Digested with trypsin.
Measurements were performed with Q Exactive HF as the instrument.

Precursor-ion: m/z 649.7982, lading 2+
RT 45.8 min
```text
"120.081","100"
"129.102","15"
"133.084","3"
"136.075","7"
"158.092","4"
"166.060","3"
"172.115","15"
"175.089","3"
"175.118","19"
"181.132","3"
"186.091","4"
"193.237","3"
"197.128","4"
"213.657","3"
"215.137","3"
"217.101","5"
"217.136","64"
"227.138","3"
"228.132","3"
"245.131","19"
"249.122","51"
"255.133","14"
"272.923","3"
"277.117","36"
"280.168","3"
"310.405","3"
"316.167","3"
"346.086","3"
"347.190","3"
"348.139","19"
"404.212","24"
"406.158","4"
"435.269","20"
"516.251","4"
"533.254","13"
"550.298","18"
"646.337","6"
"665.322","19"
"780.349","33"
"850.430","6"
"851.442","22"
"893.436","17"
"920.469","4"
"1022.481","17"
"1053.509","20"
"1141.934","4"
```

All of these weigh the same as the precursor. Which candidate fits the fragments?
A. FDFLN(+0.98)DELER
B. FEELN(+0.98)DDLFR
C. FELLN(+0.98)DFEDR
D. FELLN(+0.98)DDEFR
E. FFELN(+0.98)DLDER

B - FEELN(+0.98)DDLFR. The b and y ion matches total 1 for A, 9 for B, 3 for C, 3 for D and 1 for E.

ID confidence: almost certain
Peak labels: 120.081 [imm(F)], 158.092 [y1-NH3], 175.118 [y1], 249.122 [a2], 277.117 [b2], 346.086 [internal N(+0.98)DD], 406.158 [b3], 435.269 [y3], 550.298 [y4], 665.322 [y5], 780.349 [y6], 893.436 [y7], 1022.481 [y8]